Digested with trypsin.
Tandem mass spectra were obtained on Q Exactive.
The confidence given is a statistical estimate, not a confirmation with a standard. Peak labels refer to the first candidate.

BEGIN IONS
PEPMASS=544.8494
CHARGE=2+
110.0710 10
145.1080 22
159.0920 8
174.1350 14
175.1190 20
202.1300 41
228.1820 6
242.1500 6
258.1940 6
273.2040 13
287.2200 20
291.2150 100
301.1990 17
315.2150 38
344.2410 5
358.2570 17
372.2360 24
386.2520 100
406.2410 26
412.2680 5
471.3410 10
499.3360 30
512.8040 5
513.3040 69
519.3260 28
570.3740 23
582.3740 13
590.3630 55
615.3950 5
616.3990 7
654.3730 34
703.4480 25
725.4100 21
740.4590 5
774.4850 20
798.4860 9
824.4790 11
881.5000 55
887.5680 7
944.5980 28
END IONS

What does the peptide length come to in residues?
Residue count: 8.

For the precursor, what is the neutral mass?
The value is 1087.684 Da, the product of (m/z − 1.00728) and 2.

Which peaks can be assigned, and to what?
291.2150 -> y1, 406.2410 -> y2, 519.3260 -> y3, 590.3630 -> y4, 703.4480 -> y5, 774.4850 -> y6, 887.5680 -> y7, 202.1300 -> b1, 315.2150 -> b2, 386.2520 -> b3, 499.3360 -> b4, 570.3740 -> b5, 798.4860 -> b7, 273.2040 -> y1-H2O, 174.1350 -> a1, 287.2200 -> a2, 358.2570 -> a3, 471.3410 -> a4, 145.1080 -> whole tag

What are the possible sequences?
{"(itraq4)-GLAIALDK(itraq4)": "very high, 99%"}

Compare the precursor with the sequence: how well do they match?
Calculated m/z 544.8495 implies an error of -0.2 ppm.

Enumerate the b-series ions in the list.
b1, b2, b3, b4, b5 and b7.

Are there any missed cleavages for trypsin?
Zero missed sites.